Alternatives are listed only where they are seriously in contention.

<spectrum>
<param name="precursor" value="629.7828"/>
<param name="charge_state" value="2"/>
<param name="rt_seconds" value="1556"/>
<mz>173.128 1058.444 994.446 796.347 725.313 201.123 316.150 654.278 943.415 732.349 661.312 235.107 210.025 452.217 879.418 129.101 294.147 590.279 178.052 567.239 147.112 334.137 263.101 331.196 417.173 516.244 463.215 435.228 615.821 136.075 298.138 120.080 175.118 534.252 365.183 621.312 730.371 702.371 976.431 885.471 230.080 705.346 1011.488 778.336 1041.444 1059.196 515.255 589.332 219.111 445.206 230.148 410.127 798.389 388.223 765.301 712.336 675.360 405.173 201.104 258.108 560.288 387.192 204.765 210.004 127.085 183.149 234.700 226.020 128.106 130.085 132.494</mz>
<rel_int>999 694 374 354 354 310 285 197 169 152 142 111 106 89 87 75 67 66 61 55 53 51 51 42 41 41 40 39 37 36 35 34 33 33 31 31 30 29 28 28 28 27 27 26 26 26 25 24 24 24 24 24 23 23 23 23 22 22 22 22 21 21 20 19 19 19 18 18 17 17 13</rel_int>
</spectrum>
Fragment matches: 120.080 is imm. F | 129.101 is y1-H2O | 130.085 is y1-NH3 | 147.112 is y1 | 173.128 is a2 | 201.123 is b2 | 219.111 is int FA | 230.148 is y2-CH4SO | 235.107 is int DF-CO | 263.101 is int DF | 294.147 is y2 | 298.138 is b3-H2O | 316.150 is b3 | 334.137 is int DFA | 365.183 is y3 | 405.173 is int DFAA | 445.206 is b4-H2O | 452.217 is y4 | 463.215 is b4 | 516.244 is b5-H2O | 534.252 is b5 | 567.239 is y5 | 590.279 is y6-CH4SO | 654.278 is y6 | 661.312 is y7-CH4SO | 725.313 is y7 | 732.349 is y8-CH4SO | 778.336 is y8-H2O | 796.347 is y8 | 879.418 is y9-CH4SO | 943.415 is y9 | 994.446 is y10-CH4SO | 1058.444 is y10
Ranking:
  TVDFAASDSAM[Oxidation]K (0.99)
Theoretical neutral mass: 1257.5547 Da
Mass error: -2.9 ppm
Bond coverage: 10 of 11

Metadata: Proteins were digested with trypsin. Peptides were fragmented with HCD and the spectra were recorded on LTQ Orbitrap Elite.